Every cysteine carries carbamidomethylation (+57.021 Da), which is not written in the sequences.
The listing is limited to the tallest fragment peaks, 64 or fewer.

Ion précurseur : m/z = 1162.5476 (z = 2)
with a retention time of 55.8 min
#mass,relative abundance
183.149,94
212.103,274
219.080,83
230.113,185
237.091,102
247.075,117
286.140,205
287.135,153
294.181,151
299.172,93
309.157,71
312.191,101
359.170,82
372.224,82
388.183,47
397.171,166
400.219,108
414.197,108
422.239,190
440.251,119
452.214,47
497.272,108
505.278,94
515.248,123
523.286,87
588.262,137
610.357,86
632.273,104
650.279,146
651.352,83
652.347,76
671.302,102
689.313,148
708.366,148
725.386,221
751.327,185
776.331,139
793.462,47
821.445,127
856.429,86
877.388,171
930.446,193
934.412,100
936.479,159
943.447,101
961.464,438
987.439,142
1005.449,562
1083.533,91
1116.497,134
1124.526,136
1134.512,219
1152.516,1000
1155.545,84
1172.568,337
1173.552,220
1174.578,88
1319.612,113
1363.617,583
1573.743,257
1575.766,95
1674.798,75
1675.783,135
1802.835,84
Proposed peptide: SKGDEATSTGAFPNPLTQGIDMS [0.99]
Molecular formula: C97H154N26O38S
Matched intensity: 78%
Cleavages seen: 14 of 22
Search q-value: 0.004
Protein match: Uncharacterized protein C17orf78 homolog (Gm11437, Q5QR91)
Precursor neutral mass: 2323.081 Da
Cleavage: one end was not made by the enzyme
Annotation: 237.091 (y2); 650.279 (y6); 751.327 (y7); 961.464 (y9); 1172.568 (y11); 1319.612 (y12); 388.183 (b4); 588.262 (b6); 689.313 (b7); 776.331 (b8); 877.388 (b9); 934.412 (b10); 1005.449 (b11); 1152.516 (b12); 1363.617 (b14); 1573.743 (b16); 1674.798 (b17); 1802.835 (b18); 930.446 (b19++); 219.080 (y2-H2O); 632.273 (y6-H2O); 943.447 (y9-H2O); 1155.545 (y11-NH3); 671.302 (b7-H2O); 987.439 (b11-H2O); 1134.512 (b12-H2O); 1124.526 (a12); 212.103 (int(PN)); 230.113 (int(TQ)); 247.075 (int(DM)); 286.140 (int(GID)); 287.135 (int(TQG)); 294.181 (int(PLT-H2O)); 299.172 (int(QGI)); 309.157 (int(PNP)); 312.191 (int(PLT)); 359.170 (int(FPN)); 400.219 (int(LTQG)); 414.197 (int(QGID)); 422.239 (int(PNPL)); 440.251 (int(PLTQ)); 497.272 (int(PLTQG)); 523.286 (int(PNPLT)); 610.357 (int(PLTQGI))

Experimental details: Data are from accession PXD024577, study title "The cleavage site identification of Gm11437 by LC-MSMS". Sample organism: Mus musculus. Sample conditions: strain: Sf9 cells; material: purified protein from culture medium (gel band); genotype: expression of mouse Gm11437-FLAG-His; extract: in-gel digestion. The proteins had been digested by trypsin. The mass spectrometer used for acquisition was Q Exactive.